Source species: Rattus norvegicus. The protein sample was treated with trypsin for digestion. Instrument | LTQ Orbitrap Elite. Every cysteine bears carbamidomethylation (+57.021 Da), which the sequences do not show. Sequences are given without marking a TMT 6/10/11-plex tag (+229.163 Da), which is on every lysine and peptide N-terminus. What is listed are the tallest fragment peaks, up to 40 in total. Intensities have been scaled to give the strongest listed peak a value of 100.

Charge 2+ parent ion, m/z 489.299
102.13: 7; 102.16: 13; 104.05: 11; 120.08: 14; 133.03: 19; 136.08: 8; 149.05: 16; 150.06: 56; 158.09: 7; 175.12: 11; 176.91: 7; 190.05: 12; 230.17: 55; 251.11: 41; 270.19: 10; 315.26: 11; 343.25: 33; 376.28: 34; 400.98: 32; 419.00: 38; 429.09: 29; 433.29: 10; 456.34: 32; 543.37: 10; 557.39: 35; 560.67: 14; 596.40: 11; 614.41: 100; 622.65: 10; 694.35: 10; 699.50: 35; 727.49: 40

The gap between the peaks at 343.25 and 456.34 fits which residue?
Difference 113.09, in line with leucine or isoleucine (L/I) (residue mass 113.08).

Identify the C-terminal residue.
Methionine, i.e. M.

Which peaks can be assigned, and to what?
- immonium M, 104.05
- y_1, 150.06
- cleaved tag, 230.17
- y_2, 251.11
- a_1, 315.26
- b_1, 343.25
- b_2, 456.34
- b_3, 557.39
- b_4-H2O, 596.40
- b_4, 614.41
- a_5, 699.50
- b_5, 727.49

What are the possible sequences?
LITGLTM
Match confidence: fairly high, 90%
Lower-ranked matches: LLTGLTM (very low, 10%)

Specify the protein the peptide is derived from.
NADH-ubiquinone oxidoreductase chain 4 (Mt-nd4, P05508), residues 453 to 459; number of other genes with the same peptide: 3.

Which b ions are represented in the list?
b1, b2, b3, b4 and b5.

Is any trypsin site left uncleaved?
Zero missed sites.